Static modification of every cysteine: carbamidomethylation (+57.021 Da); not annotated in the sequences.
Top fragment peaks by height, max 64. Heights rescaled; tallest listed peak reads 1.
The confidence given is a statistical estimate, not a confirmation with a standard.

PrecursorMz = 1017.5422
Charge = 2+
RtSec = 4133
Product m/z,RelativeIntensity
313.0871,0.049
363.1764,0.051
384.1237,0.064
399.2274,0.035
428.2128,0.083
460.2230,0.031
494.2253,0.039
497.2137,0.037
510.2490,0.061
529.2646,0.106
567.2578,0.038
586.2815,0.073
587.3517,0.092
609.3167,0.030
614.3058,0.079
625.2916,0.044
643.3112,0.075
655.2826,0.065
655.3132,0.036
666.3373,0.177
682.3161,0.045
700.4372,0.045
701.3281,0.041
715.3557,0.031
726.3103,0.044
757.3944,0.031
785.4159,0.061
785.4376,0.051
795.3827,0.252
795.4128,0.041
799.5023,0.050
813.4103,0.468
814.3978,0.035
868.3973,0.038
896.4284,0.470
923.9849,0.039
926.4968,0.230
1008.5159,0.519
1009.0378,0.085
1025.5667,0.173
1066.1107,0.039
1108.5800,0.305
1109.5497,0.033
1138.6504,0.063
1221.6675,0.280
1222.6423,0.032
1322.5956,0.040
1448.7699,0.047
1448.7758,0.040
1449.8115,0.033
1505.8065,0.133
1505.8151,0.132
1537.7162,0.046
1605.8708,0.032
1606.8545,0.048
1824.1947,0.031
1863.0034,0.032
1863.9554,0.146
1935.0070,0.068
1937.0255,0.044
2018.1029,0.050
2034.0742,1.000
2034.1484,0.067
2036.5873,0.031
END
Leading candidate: VAQETGGGILVITEGVFGMR
Reliability: 99%
Modified residues: none
Elemental formula: C89H148N24O28S
Calculated mass: 2033.0616 Da
Precursor error: +4.1 ppm
Share of listed intensity explained: 68%
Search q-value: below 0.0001
Precursor neutral mass: 2033.070 Da
Order taken from the database: Q3-E4, G8-I9, G18-R20
Ions assigned: 363.1764 [y3], 510.2490 [y4], 609.3167 [y5], 666.3373 [y6], 795.3827 [y7], 896.4284 [y8], 1108.5800 [y10], 1221.6675 [y11], 1448.7758 [y14], 1505.8151 [y15], 1606.8545 [y16], 1863.9554 [y18], 1935.0070 [y19], 428.2128 [b4], 529.2646 [b5], 586.2815 [b6], 643.3112 [b7], 813.4103 [b9], 926.4968 [b10], 1025.5667 [b11], 1138.6504 [b12], 923.9849 [y18-NH3++], 625.2916 [b7-H2O], 682.3161 [b8-H2O], 785.4159 [a9], 1009.0378 [parent-NH3++], 2034.0742 [parent]

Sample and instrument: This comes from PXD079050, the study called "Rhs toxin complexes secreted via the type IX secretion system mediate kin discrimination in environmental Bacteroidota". The sample comes from Chryseobacterium nematophagum. The proteins had been digested by trypsin. The mass spectrometer used for acquisition was timsTOF HT.